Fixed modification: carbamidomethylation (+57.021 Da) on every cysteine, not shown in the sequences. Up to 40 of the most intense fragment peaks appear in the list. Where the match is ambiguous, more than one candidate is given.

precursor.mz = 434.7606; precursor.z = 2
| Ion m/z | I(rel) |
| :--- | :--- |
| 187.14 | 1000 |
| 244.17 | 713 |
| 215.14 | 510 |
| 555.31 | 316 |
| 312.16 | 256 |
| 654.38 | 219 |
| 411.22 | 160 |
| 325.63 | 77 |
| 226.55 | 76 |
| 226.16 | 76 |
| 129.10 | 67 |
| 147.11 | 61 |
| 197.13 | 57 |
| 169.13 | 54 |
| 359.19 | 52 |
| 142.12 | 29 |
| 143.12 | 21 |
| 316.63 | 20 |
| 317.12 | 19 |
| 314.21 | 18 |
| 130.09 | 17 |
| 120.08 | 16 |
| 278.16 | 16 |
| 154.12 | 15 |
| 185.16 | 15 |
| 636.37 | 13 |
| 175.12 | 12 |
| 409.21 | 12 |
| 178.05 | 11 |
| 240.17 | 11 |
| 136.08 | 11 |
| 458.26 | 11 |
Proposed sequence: TIVPVDPK (99%)
Mods: none | Elemental formula: C40H69N9O12 | Mass error: +0.1 ppm | Backbone bonds with an ion: 6 of 7 | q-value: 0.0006 | Protein's organism: Fervidobacterium changbaicum | Cleavage: one end was not made by the enzyme | Residues the ladder does not order: T1-I2
Peak annotations: y1-H2O at 129.10, y1-NH3 at 130.09, y1 at 147.11, a2 at 187.14, b2-H2O at 197.13, b2 at 215.14, y2-H2O at 226.16, y2 at 244.17, y5²⁺ at 278.16, int. PVD at 312.16, b3 at 314.21, y3 at 359.19, int. PVDP at 409.21, int. VPVD at 411.22, y4 at 458.26, y5 at 555.31, y6-H2O at 636.37, y6 at 654.38

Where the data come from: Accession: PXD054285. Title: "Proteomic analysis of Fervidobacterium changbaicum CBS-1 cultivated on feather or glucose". Material from Fervidobacterium changbaicum was analysed. Sample conditions: strain: CBS-1; genome: CP026721. Protein digestion was performed with trypsin. Note that the instrument was Orbitrap Exploris 480.